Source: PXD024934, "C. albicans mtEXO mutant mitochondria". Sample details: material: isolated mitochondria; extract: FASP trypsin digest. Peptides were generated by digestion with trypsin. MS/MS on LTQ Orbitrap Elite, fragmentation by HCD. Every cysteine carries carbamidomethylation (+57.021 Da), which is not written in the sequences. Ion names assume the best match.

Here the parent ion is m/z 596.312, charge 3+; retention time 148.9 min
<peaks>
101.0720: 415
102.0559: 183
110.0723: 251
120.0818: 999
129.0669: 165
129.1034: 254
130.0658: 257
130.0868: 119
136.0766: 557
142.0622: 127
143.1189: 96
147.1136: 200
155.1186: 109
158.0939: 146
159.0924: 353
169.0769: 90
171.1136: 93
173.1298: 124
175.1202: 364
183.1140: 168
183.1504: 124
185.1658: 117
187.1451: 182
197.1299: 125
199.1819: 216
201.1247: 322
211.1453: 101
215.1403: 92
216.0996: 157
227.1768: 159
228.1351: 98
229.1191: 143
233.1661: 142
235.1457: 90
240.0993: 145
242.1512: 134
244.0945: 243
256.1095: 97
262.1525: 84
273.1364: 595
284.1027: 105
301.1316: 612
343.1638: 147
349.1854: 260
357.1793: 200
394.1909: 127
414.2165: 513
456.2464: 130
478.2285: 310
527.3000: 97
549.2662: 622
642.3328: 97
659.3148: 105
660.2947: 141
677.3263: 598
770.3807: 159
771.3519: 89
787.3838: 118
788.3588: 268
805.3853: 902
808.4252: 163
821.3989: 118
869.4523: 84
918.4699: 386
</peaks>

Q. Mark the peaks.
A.
101.0720 imm. Q
102.0559 imm. E
158.0939 y1-NH3
159.0924 imm. W
175.1202 y1
199.1819 internal IL-CO
201.1247 internal LD-CO
216.0996 internal DQ-CO
227.1768 internal IL
228.1351 internal QV
229.1191 internal LD
242.1512 internal IQ
244.0945 internal DQ
262.1525 y2
273.1364 a2
284.1027 b2-NH3
301.1316 b2
343.1638 internal DQV
349.1854 y3
357.1793 internal LDQ
394.1909 y7-H2O 2+
414.2165 b3
456.2464 internal LDQV
478.2285 y4
527.3000 b4
549.2662 y5
642.3328 b5
659.3148 y6-H2O
660.2947 y6-NH3
677.3263 y6
770.3807 b6
788.3588 y7-NH3
805.3853 y7
869.4523 b7
918.4699 y8

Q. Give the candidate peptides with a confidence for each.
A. NWILDQVIQQAESSR 99%

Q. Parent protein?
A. Selenoprotein O (CAALFM_C110730WA, A0A1D8PF26), residues 557 to 571.

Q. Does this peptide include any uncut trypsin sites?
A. None present.

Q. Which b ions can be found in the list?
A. b2, b3, b4, b5, b6 and b7.

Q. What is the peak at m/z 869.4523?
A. The ion at m/z 869.4523 is b7, corresponding to the first 7 residues (NWILDQV), charge 1+.